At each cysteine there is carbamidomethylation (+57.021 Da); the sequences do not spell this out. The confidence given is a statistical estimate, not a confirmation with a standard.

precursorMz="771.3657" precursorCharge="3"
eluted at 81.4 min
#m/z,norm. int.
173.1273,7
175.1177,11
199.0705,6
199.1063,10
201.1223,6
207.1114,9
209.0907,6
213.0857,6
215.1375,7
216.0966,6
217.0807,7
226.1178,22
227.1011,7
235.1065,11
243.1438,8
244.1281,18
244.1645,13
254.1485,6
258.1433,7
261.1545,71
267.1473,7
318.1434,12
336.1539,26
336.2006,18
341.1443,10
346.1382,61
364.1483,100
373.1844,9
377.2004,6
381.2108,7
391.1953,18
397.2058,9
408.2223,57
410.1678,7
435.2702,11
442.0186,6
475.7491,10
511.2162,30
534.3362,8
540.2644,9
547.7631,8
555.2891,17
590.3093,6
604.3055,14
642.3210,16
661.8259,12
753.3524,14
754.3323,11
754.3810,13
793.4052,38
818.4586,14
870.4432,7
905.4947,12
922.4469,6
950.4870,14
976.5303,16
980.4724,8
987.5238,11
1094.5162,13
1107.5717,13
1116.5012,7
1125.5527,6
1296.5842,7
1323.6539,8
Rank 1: VVHVVTSEM(ox)DNYEPGVYTEK
Confidence in the match: 90%
PTMs: oxidation on M9
Elemental formula: C101H154N24O36S
Calculated monoisotopic mass: 2311.0678 Da
Share of listed intensity explained: 13%
Cleavages seen: 7 of 19
Protein: Catenin alpha-1 (ctnna1, A0A671TZE5)
Protein's organism: Sparus aurata
Neutral mass: 2311.075 Da
Stretches of unproven order: V1-H3, T6-Y12, P14-V16, T18-K20
Peaks accounted for:
377.20: y3
540.26: y4
793.41: y7
397.21: y7²⁺
922.45: y8
336.20: b3
435.27: b4
534.34: b5
258.14: y2-H2O
980.47: b9-H2O

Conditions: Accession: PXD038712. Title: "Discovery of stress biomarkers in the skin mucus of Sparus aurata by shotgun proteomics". Taxon: Sparus aurata. The protease used was trypsin. Mass spectrometer: Q Exactive.